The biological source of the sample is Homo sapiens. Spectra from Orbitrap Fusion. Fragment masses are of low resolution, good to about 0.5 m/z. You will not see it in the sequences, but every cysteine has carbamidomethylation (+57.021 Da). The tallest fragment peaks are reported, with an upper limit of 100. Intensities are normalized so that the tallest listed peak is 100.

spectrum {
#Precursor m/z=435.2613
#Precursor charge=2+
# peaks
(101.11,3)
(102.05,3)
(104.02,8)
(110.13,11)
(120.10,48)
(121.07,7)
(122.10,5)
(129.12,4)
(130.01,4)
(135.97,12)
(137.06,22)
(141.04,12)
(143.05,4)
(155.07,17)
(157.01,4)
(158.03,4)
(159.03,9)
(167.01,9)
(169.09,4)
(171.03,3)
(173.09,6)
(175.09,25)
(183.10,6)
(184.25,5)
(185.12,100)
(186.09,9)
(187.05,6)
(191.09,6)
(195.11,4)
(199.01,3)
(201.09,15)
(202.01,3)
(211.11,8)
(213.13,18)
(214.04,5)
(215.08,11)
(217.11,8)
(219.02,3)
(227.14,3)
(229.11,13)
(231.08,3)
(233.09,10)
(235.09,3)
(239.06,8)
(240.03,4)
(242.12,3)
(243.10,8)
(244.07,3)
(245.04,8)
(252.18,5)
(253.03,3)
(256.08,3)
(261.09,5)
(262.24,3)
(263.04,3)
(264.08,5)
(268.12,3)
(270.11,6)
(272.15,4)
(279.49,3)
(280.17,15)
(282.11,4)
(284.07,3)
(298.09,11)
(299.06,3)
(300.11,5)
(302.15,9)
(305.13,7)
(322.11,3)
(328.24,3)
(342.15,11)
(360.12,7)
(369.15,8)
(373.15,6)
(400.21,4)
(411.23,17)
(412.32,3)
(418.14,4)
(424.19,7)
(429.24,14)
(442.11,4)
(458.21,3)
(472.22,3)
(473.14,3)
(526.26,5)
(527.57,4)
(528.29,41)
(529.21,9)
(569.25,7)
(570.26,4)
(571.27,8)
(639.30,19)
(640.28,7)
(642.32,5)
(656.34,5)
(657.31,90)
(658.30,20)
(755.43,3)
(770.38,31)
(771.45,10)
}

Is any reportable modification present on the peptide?
Affirmative: a heavy SILAC label on R7.

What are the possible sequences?
VLEVMLR[Label:13C(6)15N(4)], 99%

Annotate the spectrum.
185.12 = y1 or a2, 657.31 = y5, 528.29 = y4, 770.38 = y6, 658.30 = y5+i, 639.30 = y5-H2O, 213.13 = b2, 411.23 = y3-H2O, 280.17 = y2-H2O, 429.24 = y3, 342.15 = b3, 298.09 = y2, 771.45 = y6+i, 529.21 = y4+i, 167.01 = y1-H2O, 104.02 = imm M, 195.11 = b2-H2O, 412.32 = y3-H2O+i

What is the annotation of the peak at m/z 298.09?
m/z 298.09 is labelled y2, which refers to the last 2 residues (LR), charge 1+.

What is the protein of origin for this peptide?
TELO2-interacting protein 1 homolog (TTI1, O43156), residues 718 to 724.

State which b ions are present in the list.
b2 and b3.

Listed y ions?
y2, y3, y4, y5 and y6.